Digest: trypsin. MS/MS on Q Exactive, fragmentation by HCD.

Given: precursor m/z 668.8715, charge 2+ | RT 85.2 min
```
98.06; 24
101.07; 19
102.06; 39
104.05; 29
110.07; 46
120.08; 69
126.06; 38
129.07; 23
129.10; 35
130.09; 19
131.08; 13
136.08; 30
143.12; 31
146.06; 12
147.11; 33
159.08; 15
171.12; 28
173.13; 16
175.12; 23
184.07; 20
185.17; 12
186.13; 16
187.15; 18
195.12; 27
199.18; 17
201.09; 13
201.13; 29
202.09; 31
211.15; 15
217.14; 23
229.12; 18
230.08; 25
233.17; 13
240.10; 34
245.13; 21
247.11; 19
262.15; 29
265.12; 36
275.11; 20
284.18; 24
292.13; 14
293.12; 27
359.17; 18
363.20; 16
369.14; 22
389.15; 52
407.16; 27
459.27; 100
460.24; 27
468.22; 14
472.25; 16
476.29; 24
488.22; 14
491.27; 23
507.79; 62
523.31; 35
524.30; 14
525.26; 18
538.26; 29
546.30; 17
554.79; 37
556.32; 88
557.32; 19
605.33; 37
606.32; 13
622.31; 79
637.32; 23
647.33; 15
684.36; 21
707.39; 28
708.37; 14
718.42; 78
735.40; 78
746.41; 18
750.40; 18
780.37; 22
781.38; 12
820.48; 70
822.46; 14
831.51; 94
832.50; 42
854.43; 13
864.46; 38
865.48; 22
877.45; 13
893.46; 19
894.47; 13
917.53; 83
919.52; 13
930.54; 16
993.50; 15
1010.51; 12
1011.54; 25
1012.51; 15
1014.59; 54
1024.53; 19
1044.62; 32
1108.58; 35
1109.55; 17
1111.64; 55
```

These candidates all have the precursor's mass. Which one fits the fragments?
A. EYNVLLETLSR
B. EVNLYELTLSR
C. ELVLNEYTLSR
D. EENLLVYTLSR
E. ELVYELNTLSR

It is A, EYNVLLETLSR. b and y ions matched in the spectrum: 9 for A, 7 for B, 3 for C, 3 for D and 3 for E.

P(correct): 99%
Ion assignments:
102.06 → a1+
136.08 → Imm-Y
175.12 → y1+
245.13 → y2-NH3+
262.15 → y2+
265.12 → a2+
275.11 → b2-H2O+
293.12 → b2+
389.15 → b3-H2O+
407.16 → b3+
476.29 → y4+
488.22 → b4-H2O+
605.33 → y5+
718.42 → y6+
831.51 → y7+
1044.62 → y9+